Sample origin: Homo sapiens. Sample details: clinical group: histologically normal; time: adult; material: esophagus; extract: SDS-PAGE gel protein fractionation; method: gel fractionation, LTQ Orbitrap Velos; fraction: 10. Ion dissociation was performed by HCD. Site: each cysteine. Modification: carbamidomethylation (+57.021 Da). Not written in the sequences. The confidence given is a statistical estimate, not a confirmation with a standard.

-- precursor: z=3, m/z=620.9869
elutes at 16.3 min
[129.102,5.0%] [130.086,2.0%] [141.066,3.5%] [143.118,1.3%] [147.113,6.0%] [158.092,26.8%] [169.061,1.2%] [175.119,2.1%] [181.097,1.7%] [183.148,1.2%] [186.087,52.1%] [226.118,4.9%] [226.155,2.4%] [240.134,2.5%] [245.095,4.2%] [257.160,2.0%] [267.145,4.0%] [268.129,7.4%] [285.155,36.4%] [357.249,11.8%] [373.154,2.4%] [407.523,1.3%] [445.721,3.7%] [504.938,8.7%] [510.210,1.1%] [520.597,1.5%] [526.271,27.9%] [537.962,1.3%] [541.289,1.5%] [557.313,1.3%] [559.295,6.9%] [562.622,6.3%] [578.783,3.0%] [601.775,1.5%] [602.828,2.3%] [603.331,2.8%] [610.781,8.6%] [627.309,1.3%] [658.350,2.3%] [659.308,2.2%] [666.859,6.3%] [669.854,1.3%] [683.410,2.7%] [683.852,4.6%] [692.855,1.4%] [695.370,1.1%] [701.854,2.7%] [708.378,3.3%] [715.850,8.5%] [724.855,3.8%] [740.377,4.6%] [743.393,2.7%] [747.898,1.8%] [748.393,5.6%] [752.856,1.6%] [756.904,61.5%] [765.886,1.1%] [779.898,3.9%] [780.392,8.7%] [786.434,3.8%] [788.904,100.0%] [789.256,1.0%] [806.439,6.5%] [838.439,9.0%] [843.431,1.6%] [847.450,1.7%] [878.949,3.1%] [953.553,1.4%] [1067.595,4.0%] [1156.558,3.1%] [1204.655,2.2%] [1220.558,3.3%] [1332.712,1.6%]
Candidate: NAVPM[+15.9949]QHNNRPTQPLK (0.99)
Calculated mass: 1859.9424 Da
Precursor error: -1.9 ppm
Share of listed intensity explained: 80%
Observed mass: 1859.939 Da
Residues whose order the peaks leave open: N1-A2, N9-R10, P11-Q13, P14-L15
Assignments: y1-H2O+ 129.102 | y1-NH3+ 130.086 | y1+ 147.113 | a2+ 158.092 | b2-NH3+ 169.061 | b2+ 186.087 | int. QP 226.118 | int. PM[+15.9949] 245.095 | a3+ 257.160 | b3-H2O+ 267.145 | b3-NH3+ 268.129 | b3+ 285.155 | y3+ 357.249 | int. PM[+15.9949]Q 373.154 | int. PM[+15.9949]QH 510.210 | y13+++ 526.271 | y14+++ 559.295 | y10++ 602.828 | y10++ M+1 603.331 | y11-NH3++ 658.350 | y11++ 666.859 | y6+ 683.410 | y12-CH4SO++ 708.378 | y12++ 740.377 | b13++ 752.856 | y13-CH4SO++ 756.904 | y13-H2O++ 779.898 | y13-NH3++ 780.392 | y13++ 788.904 | y14-CH4SO++ 806.439 | y14++ 838.439 | y8+ 953.553 | y9+ 1067.595 | y10+ 1204.655 | y11+ 1332.712